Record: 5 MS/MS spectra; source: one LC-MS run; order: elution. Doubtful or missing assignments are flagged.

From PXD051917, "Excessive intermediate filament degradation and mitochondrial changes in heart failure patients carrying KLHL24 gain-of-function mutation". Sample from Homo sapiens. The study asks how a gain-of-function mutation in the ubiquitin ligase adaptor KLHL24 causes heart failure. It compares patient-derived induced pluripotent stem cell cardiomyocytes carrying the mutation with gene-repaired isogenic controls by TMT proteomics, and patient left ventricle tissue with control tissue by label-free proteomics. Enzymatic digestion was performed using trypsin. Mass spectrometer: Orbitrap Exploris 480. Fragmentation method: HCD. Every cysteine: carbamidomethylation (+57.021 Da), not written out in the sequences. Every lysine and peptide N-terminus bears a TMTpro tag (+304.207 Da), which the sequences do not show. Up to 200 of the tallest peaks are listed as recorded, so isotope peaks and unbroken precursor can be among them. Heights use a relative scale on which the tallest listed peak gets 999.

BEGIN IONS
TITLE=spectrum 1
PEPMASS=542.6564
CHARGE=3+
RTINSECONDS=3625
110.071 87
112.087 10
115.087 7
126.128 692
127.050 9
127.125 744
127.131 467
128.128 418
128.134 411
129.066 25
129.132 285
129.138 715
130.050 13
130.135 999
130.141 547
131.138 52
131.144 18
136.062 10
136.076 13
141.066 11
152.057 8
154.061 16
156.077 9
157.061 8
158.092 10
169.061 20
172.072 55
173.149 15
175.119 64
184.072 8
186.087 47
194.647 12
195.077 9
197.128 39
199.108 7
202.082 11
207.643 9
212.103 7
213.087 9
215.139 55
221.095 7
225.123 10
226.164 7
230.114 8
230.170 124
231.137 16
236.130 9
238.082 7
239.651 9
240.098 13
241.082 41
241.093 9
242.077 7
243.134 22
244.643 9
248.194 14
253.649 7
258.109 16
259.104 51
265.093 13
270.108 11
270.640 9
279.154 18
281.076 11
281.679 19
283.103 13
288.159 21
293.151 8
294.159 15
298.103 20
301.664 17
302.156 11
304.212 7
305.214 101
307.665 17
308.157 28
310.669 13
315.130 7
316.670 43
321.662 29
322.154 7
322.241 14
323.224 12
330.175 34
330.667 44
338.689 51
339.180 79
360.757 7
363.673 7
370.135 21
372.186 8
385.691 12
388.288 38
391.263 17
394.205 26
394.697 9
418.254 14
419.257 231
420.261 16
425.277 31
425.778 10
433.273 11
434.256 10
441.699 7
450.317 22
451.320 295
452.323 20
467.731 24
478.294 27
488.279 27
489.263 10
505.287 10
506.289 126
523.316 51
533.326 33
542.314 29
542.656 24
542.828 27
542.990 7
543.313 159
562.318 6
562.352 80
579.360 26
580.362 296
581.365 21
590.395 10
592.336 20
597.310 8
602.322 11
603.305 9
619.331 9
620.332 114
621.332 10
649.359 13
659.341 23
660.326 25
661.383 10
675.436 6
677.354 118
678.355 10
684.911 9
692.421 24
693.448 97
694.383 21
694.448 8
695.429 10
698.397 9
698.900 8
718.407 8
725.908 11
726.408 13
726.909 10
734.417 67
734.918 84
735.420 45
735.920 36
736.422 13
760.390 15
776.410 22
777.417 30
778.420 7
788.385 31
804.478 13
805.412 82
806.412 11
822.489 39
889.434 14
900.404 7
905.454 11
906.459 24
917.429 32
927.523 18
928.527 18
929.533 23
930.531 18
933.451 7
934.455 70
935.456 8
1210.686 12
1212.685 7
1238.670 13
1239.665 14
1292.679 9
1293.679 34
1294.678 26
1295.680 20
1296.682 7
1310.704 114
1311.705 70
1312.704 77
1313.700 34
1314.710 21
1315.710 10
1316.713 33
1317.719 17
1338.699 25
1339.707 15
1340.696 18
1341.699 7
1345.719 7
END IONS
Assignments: no assignments
Proposed sequence: no peptide assigned
Neutral mass: 1624.947 Da
Part of the spectrum fits: NSNGQELEK, 3+, precursor 542.97. Ions: 451.32 [y(1)]; 506.29 [b(2)]; 580.36 [y(2)]; 620.33 [b(3)]; 677.35 [b(4)]; 693.45 [y(3)]; 805.41 [b(5)]; 822.49 [y(4)]; 934.46 [b(6)]

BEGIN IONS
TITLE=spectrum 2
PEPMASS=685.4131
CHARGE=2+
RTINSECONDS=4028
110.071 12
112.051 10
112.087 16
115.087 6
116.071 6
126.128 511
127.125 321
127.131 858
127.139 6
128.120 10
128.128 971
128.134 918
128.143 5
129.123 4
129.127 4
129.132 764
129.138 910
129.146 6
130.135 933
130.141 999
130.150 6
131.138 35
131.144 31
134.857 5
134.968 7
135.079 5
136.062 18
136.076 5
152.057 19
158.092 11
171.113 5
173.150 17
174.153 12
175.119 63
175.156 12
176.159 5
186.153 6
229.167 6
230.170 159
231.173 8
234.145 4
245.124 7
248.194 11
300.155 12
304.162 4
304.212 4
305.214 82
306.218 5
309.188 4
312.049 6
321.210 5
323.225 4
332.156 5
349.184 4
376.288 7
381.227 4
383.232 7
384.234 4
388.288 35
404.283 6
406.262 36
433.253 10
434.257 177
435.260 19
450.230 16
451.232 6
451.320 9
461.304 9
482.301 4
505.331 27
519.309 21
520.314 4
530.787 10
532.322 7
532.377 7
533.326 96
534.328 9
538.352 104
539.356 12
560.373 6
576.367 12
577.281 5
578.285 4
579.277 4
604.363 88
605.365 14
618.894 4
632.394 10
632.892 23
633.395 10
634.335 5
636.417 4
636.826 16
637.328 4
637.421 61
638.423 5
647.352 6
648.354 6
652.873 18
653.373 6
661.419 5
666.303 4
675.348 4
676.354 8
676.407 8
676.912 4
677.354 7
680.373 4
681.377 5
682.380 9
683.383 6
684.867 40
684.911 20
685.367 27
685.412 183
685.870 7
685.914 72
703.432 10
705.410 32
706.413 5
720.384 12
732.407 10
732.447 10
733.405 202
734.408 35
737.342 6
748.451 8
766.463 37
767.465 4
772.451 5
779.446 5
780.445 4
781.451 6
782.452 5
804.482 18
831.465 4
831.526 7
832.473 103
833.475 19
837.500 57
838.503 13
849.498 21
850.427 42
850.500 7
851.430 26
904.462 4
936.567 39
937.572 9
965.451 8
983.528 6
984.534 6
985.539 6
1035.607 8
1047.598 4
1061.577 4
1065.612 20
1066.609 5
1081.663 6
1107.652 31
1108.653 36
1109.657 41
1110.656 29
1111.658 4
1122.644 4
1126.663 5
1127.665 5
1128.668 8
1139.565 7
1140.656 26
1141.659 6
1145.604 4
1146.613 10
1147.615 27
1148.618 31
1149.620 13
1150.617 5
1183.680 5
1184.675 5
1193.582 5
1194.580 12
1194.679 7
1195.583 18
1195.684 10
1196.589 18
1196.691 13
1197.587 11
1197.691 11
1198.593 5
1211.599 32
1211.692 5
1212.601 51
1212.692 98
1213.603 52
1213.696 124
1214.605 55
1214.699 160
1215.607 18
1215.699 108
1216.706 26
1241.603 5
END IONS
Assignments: 538.35 [y(2)]; 637.42 [y(3)]; 766.46 [y(4)]; 837.50 [y(5)]; 936.57 [y(6)]; 434.26 [b(1)]; 533.33 [b(2)]; 604.36 [b(3)]; 733.41 [b(4)]; 832.47 [b(5)]; 632.89 [b(6) 2+]; 748.45 [y(4)-H2O]; 406.26 [a(1)]; 505.33 [a(2)]; 576.37 [a(3)]; 705.41 [a(4)]; 804.48 [a(5)]; 676.41 [precursor-H2O 2+]; 685.41 [precursor 2+]; 300.16 [internal VAE]; 661.42 [internal EVK]; 305.21 [cleaved tag]; 126.13 [tag reporter]; 127.13 [tag reporter]; 127.13 [tag reporter]; 127.14 [tag reporter]; 128.13 [tag reporter]; 128.13 [tag reporter]; 128.14 [tag reporter]; 129.13 [tag reporter]; 129.13 [tag reporter]; 129.14 [tag reporter]; 130.14 [tag reporter]; 130.14 [tag reporter]; 131.14 [tag reporter]; 131.14 [tag reporter]; 306.22 [cleaved tag isotope]; 435.26 [b(1) isotope]; 534.33 [b(2) isotope]; 539.36 [y(2) isotope]; 605.37 [b(3) isotope]; 633.40 [b(6) 2+ isotope]; 638.42 [y(3) isotope]; 676.91 [precursor-H2O 2+ isotope]; 685.91 [precursor 2+ isotope]; 706.41 [a(4) isotope]; 734.41 [b(4) isotope]; 767.47 [y(4) isotope]; 833.48 [b(5) isotope]; 838.50 [y(5) isotope]; 937.57 [y(6) isotope]
Proposed sequence: EVAEVKS (0.85)
Calculated mass: 1368.8110 Da | Mass error: +0.5 ppm | Intensity explained: 79% | Organism: Homo sapiens | Neutral mass: 1368.812 Da

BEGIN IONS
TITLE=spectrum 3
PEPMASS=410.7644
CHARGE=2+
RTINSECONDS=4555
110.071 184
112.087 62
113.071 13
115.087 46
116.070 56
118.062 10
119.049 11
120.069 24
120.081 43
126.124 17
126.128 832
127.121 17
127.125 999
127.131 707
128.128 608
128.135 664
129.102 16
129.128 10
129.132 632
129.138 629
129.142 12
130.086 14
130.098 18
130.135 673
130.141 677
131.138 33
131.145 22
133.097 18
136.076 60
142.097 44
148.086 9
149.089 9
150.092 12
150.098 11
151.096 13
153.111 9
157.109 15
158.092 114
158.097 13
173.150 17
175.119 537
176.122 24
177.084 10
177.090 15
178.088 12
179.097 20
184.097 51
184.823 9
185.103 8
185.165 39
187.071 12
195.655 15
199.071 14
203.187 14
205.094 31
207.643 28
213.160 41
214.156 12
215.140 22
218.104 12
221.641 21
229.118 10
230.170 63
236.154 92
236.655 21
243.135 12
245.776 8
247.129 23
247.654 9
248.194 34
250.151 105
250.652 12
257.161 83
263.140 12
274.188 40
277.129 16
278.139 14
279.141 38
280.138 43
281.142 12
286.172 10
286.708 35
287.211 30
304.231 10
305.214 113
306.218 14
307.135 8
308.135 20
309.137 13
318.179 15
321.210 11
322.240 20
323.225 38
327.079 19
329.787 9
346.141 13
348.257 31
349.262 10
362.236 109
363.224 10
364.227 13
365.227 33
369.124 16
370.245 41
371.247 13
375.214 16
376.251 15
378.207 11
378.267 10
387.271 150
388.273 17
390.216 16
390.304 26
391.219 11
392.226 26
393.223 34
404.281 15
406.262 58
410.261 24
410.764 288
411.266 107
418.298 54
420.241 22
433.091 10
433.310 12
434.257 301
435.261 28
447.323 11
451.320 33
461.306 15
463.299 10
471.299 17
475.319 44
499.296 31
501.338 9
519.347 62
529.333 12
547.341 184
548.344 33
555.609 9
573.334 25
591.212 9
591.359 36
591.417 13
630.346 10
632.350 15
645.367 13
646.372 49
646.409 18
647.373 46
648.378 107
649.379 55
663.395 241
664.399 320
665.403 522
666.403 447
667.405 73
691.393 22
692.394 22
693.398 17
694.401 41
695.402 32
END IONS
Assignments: no assignments
Proposed sequence: not identified
Neutral mass: 819.514 Da

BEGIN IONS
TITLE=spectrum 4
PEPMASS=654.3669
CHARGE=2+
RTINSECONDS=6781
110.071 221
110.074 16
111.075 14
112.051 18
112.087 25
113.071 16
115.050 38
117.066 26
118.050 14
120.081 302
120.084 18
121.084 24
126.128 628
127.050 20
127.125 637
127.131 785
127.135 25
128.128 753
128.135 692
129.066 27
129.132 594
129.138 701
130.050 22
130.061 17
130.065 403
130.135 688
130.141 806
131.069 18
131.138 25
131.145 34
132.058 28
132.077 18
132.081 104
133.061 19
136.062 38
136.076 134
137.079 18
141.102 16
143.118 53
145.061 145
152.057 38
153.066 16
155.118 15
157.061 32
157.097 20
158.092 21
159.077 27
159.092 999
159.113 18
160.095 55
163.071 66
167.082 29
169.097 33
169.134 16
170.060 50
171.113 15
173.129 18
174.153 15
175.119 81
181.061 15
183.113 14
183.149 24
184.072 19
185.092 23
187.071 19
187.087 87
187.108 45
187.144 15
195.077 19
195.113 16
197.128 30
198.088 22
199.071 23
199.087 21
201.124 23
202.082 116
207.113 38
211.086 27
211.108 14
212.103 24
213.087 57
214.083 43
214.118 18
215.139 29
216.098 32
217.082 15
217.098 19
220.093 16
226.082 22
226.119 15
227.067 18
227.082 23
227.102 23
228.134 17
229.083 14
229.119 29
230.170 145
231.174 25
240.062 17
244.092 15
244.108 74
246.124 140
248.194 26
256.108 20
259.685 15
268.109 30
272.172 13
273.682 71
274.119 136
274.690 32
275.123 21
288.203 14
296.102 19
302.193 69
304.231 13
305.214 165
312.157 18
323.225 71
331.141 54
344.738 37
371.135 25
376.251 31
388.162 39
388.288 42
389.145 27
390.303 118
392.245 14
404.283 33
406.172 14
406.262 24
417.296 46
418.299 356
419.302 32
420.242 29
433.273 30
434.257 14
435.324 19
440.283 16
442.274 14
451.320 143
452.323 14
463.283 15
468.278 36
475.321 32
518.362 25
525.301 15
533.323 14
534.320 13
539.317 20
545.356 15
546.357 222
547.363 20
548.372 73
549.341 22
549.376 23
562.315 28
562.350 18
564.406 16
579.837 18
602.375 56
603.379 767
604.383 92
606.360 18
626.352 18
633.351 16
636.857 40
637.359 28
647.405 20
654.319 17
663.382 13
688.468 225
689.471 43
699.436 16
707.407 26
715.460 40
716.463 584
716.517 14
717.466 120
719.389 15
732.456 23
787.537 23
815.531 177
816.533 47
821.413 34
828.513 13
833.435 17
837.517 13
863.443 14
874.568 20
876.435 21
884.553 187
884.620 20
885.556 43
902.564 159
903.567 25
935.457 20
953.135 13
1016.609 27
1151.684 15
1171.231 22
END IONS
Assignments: no assignments
Proposed sequence: no peptide assigned
Neutral mass: 1306.719 Da

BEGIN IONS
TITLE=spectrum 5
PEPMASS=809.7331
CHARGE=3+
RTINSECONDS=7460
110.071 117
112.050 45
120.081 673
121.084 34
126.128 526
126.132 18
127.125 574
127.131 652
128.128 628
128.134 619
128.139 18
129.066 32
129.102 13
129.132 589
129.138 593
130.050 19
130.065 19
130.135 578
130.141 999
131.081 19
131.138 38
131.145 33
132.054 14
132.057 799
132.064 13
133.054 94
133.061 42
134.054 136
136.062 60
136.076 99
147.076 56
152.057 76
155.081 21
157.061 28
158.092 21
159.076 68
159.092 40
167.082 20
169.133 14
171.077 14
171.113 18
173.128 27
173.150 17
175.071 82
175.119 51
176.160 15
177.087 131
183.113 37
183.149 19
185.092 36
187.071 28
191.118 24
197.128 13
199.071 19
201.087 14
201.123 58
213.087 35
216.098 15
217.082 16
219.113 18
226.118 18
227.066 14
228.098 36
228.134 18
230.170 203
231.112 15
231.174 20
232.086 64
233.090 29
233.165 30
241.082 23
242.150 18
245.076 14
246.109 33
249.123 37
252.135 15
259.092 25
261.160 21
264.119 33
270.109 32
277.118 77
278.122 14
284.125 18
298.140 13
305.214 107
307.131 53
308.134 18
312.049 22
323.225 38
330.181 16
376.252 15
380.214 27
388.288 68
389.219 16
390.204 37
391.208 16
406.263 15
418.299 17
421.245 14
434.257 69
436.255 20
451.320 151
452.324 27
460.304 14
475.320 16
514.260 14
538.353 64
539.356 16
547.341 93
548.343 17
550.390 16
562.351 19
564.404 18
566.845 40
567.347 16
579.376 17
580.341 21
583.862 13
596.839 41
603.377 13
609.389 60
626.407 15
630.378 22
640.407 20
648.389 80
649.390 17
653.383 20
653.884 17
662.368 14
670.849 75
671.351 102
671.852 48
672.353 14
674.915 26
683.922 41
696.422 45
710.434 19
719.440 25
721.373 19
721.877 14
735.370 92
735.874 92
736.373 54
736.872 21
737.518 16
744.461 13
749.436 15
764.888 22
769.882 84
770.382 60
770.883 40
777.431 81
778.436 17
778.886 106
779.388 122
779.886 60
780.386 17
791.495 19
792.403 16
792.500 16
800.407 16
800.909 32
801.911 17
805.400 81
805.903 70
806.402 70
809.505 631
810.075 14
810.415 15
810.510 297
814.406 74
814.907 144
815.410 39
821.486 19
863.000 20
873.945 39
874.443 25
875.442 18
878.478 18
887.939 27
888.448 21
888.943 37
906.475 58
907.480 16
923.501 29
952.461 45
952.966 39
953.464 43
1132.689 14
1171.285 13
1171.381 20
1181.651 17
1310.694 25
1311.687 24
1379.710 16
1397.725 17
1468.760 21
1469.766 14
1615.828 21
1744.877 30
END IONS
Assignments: no assignments
Proposed sequence: no reliable match
Neutral mass: 2426.177 Da